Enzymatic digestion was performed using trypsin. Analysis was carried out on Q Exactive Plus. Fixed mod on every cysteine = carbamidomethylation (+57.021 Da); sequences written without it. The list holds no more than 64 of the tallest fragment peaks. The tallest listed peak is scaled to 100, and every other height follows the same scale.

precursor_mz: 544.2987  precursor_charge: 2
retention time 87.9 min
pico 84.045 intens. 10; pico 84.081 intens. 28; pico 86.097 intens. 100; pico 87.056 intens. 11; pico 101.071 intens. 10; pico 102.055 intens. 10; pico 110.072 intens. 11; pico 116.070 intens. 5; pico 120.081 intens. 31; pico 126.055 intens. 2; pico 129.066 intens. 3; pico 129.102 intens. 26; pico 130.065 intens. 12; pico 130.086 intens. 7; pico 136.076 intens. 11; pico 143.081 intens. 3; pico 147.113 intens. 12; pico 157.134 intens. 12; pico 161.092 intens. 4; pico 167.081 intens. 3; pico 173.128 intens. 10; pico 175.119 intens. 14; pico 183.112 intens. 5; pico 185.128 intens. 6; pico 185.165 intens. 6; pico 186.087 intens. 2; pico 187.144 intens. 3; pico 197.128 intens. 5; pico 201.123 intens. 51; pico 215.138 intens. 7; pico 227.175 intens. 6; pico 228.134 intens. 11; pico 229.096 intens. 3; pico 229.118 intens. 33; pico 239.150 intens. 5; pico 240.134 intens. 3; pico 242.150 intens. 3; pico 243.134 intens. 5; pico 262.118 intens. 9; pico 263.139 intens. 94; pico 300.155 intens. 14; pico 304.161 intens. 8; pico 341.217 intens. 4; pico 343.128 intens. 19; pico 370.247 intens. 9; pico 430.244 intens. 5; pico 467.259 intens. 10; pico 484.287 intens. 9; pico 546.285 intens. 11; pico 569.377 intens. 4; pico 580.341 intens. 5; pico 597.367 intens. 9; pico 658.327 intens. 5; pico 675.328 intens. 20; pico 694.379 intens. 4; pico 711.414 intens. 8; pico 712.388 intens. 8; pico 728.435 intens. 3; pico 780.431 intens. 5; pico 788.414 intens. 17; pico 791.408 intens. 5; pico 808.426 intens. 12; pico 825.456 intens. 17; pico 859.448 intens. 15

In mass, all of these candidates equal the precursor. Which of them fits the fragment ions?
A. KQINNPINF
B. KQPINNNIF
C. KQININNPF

(C)
Matching the b and y ions to the spectrum gives 2 for A, 0 for B and 6 for C.

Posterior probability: 99%
Annotated peaks: 86.10 -> immonium L/I; 263.14 -> y2; 120.08 -> immonium F; 84.08 -> immonium K-NH3; 825.46 -> b7; 808.43 -> b7-NH3; 87.06 -> immonium N; 101.07 -> immonium Q; 84.05 -> immonium Q-NH3; 467.26 -> b4-NH3; 597.37 -> b5; 370.25 -> b3; 484.29 -> b4; 711.41 -> b6; 580.34 -> b5-NH3; 239.15 -> b2-H2O; 341.22 -> int(INI); 569.38 -> a5; 240.13 -> b2-NH3